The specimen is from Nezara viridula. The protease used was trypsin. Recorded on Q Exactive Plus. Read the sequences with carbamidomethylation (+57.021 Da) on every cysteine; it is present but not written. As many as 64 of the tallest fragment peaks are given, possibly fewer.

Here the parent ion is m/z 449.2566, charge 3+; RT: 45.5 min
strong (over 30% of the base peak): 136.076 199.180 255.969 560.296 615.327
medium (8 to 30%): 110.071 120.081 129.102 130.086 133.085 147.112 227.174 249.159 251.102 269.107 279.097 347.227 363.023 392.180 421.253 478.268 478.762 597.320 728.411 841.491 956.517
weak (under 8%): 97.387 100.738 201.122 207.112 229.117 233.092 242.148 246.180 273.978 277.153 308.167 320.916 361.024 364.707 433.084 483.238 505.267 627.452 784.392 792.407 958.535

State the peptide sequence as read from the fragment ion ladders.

Neutral precursor mass: 1344.748 Da, from m/z 449.2566 at charge 3+.

y ladder (C-terminus first), start = water + proton (19.018):
y1 147.112: +128.094 = K
y2 246.180: +99.068 = V
y3 347.227: +101.047 = T
y4 478.268: +131.041 = M
y5 615.327: +137.059 = H
y6 728.411: +113.084 = L/I
y7 841.491: +113.080 = L/I
y8 956.517: +115.026 = D
Whole peptide (MH+) minus the last y ion: 389.24 = a gap, not read here

Reading from the N-terminal end, the b series starts at a proton (1.007):
b2 227.174: +226.167 = tentatively L/I + L/I
b4 505.267: +278.093 = possibly D + Y, or F + M, or M + M(+15.99) (order not shown)

From b 227.174, y 956.517 and the neutral mass: 163.07 = Y

What the steps support is [gap 226.167]YDLLHMTVK; they leave the rest open. Leu and Ile weigh the same, so both are written L.

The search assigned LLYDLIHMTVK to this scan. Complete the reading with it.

226.167 = LL (calculated 226.168)
Peptide mass: 1344.748 Da (calculated).

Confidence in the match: 0.99
Fragment assignments: 199.180 (a2) | 136.076 (imm. Y) | 615.327 (y5) | 560.296 (y9^2) | 279.097 (internal YD) | 392.180 (internal LYD) | 956.517 (y8) | 249.159 (internal LY-28) | 227.174 (b2) | 728.411 (y6) | 147.112 (y1) | 841.491 (y7) | 130.086 (y1-17) | 421.253 (y7^2) | 129.102 (y1-18) | 251.102 (internal YD-28) | 110.071 (imm. H) | 478.268 (y4) | 478.762 (y8^2) | 597.320 (y5-18) | 347.227 (y3) | 269.107 (internal HM) | 201.122 (internal TV) | 308.167 (y5^2) | 229.117 (internal DL) | 505.267 (b4) | 246.180 (y2) | 277.153 (internal LY) | 483.238 (internal IHMT) | 364.707 (y6^2)